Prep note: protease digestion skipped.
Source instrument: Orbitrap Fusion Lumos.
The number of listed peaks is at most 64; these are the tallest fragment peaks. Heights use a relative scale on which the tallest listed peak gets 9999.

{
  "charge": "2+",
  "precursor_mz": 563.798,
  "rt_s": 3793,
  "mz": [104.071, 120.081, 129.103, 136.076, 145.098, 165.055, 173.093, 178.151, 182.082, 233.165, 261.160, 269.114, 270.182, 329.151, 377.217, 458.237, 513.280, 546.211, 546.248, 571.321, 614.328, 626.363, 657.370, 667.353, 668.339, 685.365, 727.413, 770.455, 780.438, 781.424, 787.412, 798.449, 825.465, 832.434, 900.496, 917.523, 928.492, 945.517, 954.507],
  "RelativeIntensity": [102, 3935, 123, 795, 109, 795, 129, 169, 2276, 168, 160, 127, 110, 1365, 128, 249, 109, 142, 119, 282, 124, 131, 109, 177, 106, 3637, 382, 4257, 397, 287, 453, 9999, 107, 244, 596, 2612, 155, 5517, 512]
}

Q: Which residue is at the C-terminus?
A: Residue: tyrosine (Y).

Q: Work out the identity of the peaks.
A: 798.449 is b7 | 945.517 is b8 | 770.455 is a7 | 120.081 is immonium F | 685.365 is b6 | 917.523 is a8 | 182.082 is y1 | 329.151 is y2 | 136.076 is immonium Y | 954.507 is y7 | 780.438 is b7-H2O | 781.424 is b7-NH3 | 571.321 is b5 | 458.237 is b4 | 667.353 is b6-H2O | 233.165 is int LF-CO | 261.160 is int LF | 928.492 is b8-NH3 | 173.093 is b2 | 657.370 is a6 | 145.098 is a2 | 513.280 is int ERIN | 825.465 is y6 | 668.339 is b6-NH3

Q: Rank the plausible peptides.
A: ATERINLFY
Conf.: 0.99
Alternative assignments: none in contention

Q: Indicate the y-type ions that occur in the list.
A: y1, y2, y6 and y7.